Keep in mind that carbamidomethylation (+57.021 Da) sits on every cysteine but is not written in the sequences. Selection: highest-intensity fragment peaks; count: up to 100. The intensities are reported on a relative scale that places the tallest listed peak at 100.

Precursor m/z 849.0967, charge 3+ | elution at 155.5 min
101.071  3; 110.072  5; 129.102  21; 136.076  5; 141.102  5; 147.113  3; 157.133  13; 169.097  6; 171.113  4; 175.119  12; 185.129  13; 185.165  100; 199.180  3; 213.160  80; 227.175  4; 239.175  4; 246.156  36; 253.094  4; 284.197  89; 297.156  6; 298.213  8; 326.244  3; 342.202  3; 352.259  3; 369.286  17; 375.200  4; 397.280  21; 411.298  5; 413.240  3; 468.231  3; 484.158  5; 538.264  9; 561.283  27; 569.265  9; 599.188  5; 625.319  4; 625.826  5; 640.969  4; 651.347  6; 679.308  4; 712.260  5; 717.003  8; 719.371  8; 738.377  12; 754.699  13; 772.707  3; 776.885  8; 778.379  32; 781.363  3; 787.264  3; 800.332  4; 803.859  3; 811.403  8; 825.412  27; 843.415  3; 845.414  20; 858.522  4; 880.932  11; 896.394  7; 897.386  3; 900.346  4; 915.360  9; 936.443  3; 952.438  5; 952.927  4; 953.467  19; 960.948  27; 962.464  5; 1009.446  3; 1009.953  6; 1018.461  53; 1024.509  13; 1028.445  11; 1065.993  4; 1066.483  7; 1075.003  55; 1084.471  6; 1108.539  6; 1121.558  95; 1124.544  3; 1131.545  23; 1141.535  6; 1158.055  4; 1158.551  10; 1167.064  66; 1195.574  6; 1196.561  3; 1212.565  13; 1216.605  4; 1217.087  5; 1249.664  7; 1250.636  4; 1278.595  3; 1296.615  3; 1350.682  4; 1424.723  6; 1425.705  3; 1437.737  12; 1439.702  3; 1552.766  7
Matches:
1. LVALLDCAHDSTKPAQSSLYEAR - confident
Mods: only the fixed ones
Theoretical neutral mass: 2544.2642 Da
Precursor mass error: +1.6 ppm
Explained intensity: 84%
Cleavages seen: 22 of 22
Order not shown by the fragments: none
Interpreted peaks: 175.12 is y1; 246.16 is y2; 375.20 is y3; 538.26 is y4; 651.35 is y5; 738.38 is y6; 825.41 is y7; 953.47 is y8; 1024.51 is y9; 1121.56 is y10; 561.28 is y10(2+); 1249.66 is y11; 1437.74 is y13; 719.37 is y13(2+); 1552.77 is y14; 776.89 is y14(2+); 845.41 is y15(2+); 880.93 is y16(2+); 960.95 is y17(2+); 1018.46 is y18(2+); 1075.00 is y19(2+); 1131.55 is y20(2+); 754.70 is y20(3+); 1167.06 is y21(2+); 778.38 is y21(3+); 1216.61 is y22(2+); 811.40 is y22(3+); 213.16 is b2; 284.20 is b3; 397.28 is b4; 1108.54 is b10; 1195.57 is b11; 1296.62 is b12; 1424.72 is b13; 936.44 is y8-17; 468.23 is y8-18(2+); 952.44 is y17-17(2+); 1009.45 is y18-18(2+); 1009.95 is y18-17(2+); 1065.99 is y19-18(2+); 1066.48 is y19-17(2+); 1158.06 is y21-18(2+); 1158.55 is y21-17(2+); 185.17 is a2; 369.29 is a4; 843.42 is parent-17(3+); 141.10 is PA-28 internal; 157.13 is AL-28 internal; 169.10 is PA internal; 171.11 is VA internal; 185.13 is AL internal; 199.18 is LL-28 internal; 227.18 is LL internal; 253.09 is HD internal; 297.16 is PAQ internal; 298.21 is ALL internal; 342.20 is LLD internal; 413.24 is ALLD internal; 484.16 is DCAH internal; 101.07 is imm(Q); 110.07 is imm(H); 136.08 is imm(Y)

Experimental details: Sampled organism(s): Homo sapiens. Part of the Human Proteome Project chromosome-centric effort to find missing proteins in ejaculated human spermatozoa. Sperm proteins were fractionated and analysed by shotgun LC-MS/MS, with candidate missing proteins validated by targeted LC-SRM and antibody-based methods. Recorded for this sample: material: ejaculated spermatozoa. Digest: trypsin. The peptide ions were fragmented by HCD.